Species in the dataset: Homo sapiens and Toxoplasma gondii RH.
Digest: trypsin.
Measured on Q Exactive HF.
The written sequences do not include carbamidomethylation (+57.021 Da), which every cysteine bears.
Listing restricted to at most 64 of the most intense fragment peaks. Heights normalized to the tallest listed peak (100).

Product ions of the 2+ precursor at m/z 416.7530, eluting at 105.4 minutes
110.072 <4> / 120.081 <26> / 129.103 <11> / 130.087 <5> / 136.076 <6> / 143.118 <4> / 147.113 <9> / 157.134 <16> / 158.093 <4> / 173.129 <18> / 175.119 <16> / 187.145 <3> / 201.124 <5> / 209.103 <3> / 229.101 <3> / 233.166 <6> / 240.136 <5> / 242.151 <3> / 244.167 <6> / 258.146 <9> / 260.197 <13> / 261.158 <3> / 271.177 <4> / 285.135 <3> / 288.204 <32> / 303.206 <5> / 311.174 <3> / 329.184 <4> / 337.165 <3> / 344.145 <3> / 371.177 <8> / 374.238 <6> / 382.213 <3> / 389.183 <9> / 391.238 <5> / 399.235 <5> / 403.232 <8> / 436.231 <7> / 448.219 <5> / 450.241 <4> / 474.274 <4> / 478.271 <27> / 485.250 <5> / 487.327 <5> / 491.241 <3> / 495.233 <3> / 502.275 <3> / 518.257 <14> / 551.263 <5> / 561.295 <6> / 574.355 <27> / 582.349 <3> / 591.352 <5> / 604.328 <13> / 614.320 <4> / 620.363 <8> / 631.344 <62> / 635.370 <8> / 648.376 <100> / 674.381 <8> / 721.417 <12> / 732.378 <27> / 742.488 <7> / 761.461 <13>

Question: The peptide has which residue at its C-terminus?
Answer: Lysine (K).

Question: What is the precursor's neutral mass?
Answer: That works out to 831.491 Da: (m/z − 1.00728) × 2.

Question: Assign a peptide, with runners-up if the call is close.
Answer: ALGISMLK (very strong)

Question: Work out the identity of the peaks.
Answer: 648.376 = y6; 631.344 = y6-NH3; 478.271 = y4; 157.134 = a2; 761.461 = y7; 260.197 = y2; 129.103 = y1-H2O; 258.146 = GIS internal; 147.113 = y1; 591.352 = y5; 240.136 = GIS-H2O internal; 130.087 = y1-NH3; 391.238 = y3; 242.151 = b3

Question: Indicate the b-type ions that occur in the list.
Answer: b3.

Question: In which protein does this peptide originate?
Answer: Transmembrane protein (TGVEG_320740, A0A125YW86, Toxoplasma gondii), residues 195 to 202 (not unique: other genes encoding it, 1).

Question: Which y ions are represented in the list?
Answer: y1, y2, y3, y4, y5, y6 and y7.

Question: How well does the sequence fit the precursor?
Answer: m/z (calc) = 416.7517; error = +3.2 ppm.